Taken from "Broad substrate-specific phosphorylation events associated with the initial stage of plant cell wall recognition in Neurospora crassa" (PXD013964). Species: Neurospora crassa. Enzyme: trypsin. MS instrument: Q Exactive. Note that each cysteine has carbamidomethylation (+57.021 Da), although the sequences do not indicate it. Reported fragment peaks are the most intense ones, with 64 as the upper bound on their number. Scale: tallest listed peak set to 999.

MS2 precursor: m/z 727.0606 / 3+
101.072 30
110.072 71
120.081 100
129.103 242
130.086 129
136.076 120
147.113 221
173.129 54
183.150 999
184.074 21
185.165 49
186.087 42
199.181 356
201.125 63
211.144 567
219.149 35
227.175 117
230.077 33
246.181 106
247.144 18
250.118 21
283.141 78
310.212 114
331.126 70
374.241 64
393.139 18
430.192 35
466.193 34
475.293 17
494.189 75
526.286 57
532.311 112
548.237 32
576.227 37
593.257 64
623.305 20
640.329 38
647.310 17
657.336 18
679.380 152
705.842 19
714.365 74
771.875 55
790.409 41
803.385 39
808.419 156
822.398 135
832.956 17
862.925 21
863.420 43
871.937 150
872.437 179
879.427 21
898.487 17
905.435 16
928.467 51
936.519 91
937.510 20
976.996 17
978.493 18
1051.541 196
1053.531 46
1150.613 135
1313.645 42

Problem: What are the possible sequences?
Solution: LLPIVTDNYVDKEFGTGAVK - near certain, 99%

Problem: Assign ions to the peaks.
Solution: 183.150: int. LP-CO, 211.144: int. LP, 199.181: a2, 129.103: y1-H2O, 147.113: y1, 1051.541: y10, 872.437: y16(2+) iso1, 808.419: y8, 679.380: y7, 871.937: y16(2+), 822.398: y15(2+), 1150.613: y11, 130.086: y1-NH3, 136.076: immonium Y, 227.175: b2, 310.212: int. PIV, 532.311: y6, 246.181: y2, 120.081: immonium F, 936.519: y9, 494.189: int. TDNY, 714.365: y13(2+), 331.126: int. TDN, 374.241: y4, 201.125: int. VT, 526.286: int. PIVTD, 771.875: y14(2+), 173.129: int. VT-CO, 928.467: y17(2+), 863.420: y16-NH3(2+), 790.409: y8-H2O, 640.329: int. PIVTDN, 430.192: int. VTDN, 230.077: int. DN, 862.925: y16-H2O(2+), 705.842: y13-NH3(2+), 657.336: y12(2+), 393.139: int. DNY, 475.293: y5, 976.996: y18(2+)